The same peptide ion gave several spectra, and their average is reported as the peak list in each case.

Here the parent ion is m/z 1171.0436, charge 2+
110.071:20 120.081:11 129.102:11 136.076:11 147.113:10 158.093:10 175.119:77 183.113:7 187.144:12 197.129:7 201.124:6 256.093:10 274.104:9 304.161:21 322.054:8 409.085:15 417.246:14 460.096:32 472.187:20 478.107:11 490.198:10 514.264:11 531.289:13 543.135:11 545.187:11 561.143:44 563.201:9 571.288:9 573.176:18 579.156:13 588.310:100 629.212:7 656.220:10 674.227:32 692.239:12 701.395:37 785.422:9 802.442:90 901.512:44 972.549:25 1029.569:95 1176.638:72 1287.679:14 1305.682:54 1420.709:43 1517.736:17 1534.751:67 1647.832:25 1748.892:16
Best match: LCEGSCTLNDEFGAVTIGNIER
Assignment confidence: 0.99
Modified residues: none
Bond coverage: 17 of 21
From protein: Glutamate synthase [NADPH] small chain (gltD, P09832)
Residues: 103-124
Order taken from the database: L1-S5
Peak labels: 175.119 -> y1; 304.161 -> y2; 417.246 -> y3; 531.289 -> y4; 588.310 -> y5; 701.395 -> y6; 802.442 -> y7; 901.512 -> y8; 972.549 -> y9; 1029.569 -> y10; 1176.638 -> y11; 1305.682 -> y12; 1420.709 -> y13; 1534.751 -> y14; 1647.832 -> y15; 1748.892 -> y16; 490.198 -> b5; 158.093 -> y1-17; 514.264 -> y4-17; 571.288 -> y5-17; 785.422 -> y7-17; 1287.679 -> y12-18; 1517.736 -> y14-17; 472.187 -> b5-18; 183.113 -> int(VT-18); 201.124 -> int(VT); 256.093 -> int(EGS-18); 274.104 -> int(EGS); 120.081 -> immonium F

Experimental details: Source species: Escherichia coli. Method used for fragmentation: HCD.